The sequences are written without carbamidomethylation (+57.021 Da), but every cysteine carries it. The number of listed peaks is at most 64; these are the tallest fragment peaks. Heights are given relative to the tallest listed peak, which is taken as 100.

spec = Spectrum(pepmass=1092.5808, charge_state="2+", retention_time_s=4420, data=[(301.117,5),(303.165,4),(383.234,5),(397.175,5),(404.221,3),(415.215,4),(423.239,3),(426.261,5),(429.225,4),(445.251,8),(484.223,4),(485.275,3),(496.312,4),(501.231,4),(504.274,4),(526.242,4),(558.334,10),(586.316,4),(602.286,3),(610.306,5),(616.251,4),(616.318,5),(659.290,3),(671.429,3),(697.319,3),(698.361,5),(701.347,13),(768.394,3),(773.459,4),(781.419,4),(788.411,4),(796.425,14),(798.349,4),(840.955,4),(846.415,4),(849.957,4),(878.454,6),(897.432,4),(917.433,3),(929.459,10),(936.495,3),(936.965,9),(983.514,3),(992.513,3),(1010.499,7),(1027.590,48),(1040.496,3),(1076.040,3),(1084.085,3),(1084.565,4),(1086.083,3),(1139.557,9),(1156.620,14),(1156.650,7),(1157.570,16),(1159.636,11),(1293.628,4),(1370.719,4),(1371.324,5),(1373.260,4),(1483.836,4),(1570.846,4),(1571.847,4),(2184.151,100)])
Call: VTIDGQSIDVEPGTTILQAAR (confidence 0.99)
Elemental formula: C93H158N26O34 | Calculated monoisotopic mass: 2183.1434 Da | Precursor mass error: +1.7 ppm | Explained intensity: 64% | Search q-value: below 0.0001
Annotation:
ion	m/z
y4	445.251
y5	558.334
y6	671.429
y10	1027.590
y11	1156.620
y13	1370.719
y14	1483.836
y15	1570.846
y16++	849.957
y17++	878.454
y19++	992.513
b7	701.347
b9	929.459
b11	1157.570
y16-H2O++	840.955
y19-H2O++	983.514
b8-H2O	796.425
b10-H2O	1010.499
b11-H2O	1139.557
b13-H2O	1293.628
parent-NH3++	1084.085
parent	2184.151
internal DGQ	301.117
y15 13C	1571.847

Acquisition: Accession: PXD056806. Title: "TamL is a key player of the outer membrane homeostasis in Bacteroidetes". Material from Flavobacterium johnsoniae was analysed. Recorded for this sample: medium: CYE medium. The proteins underwent trypsin digestion. Mass spectrometer: timsTOF Pro.